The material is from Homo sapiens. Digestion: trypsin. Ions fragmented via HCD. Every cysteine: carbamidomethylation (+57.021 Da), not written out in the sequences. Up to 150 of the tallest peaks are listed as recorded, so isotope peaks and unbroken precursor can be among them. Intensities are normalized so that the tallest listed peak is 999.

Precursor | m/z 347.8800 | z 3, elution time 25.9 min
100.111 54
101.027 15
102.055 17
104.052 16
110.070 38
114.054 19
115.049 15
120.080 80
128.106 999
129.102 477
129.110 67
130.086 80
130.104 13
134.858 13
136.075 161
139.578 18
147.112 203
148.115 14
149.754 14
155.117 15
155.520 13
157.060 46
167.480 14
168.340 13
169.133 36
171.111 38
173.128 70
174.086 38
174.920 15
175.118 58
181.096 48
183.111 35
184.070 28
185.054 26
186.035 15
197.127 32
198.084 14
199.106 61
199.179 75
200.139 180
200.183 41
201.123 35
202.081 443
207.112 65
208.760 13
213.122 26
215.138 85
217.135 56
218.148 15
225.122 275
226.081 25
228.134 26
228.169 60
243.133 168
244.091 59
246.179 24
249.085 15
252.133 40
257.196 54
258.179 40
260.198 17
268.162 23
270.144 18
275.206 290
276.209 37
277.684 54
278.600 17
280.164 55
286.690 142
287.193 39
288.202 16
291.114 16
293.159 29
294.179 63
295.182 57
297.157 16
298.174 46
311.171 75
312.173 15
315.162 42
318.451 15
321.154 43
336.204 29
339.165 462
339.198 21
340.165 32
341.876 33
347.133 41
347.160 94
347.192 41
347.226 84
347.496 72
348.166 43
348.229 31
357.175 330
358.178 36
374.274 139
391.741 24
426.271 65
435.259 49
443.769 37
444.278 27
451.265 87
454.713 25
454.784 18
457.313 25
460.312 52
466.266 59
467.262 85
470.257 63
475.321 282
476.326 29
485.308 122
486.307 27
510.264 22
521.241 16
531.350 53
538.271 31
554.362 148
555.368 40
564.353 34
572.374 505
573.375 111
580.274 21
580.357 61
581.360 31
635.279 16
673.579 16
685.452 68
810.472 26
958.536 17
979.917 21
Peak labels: a1 at 128.11, y1-H2O at 129.10, a1 isotope at 129.11, y1-NH3 at 130.09, y1-H2O isotope at 130.10, y1 at 147.11, y1 isotope at 148.12, internal PT-CO at 171.11, internal TV-CO at 173.13, internal SN-CO at 174.09, internal PT-H2O at 181.10, internal TV-H2O at 183.11, internal SN-H2O at 184.07, internal PT at 199.11, internal NL-CO at 200.14, internal TV at 201.12, internal SN at 202.08, a2 at 215.14, b2-H2O at 225.12, internal NL at 228.13, internal VK at 228.17, b2 at 243.13, y2-H2O at 257.20, y2-NH3 at 258.18, y2 at 275.21, y2 isotope at 276.21, y5-H2O²⁺ at 277.68, internal PTV-H2O at 280.16, y5²⁺ at 286.69, y5²⁺ isotope at 287.19, internal SNL-H2O at 297.16, internal PTV at 298.17, internal SNL at 315.16, b3-H2O at 339.17, b3-H2O isotope at 340.17, p-H2O³⁺ at 341.88, b3 at 357.18, b3 isotope at 358.18, y3 at 374.27, y7-NH3²⁺ at 391.74, internal PTVK at 426.27, y8-NH3²⁺ at 435.26, y8²⁺ at 443.77, y4-H2O at 457.31, b4 at 470.26, y4 at 475.32, y4 isotope at 476.33, y5-H2O at 554.36, y5-H2O isotope at 555.37, y5 at 572.37, y5 isotope at 573.38, y6 at 685.45
Leading candidate: (ac)-ISNLPTVKK (0.99)
Formula: C47H84N12O14
Calculated monoisotopic mass: 1040.6230 Da
Share of listed intensity explained: 70%
Cleavages seen: 8 of 8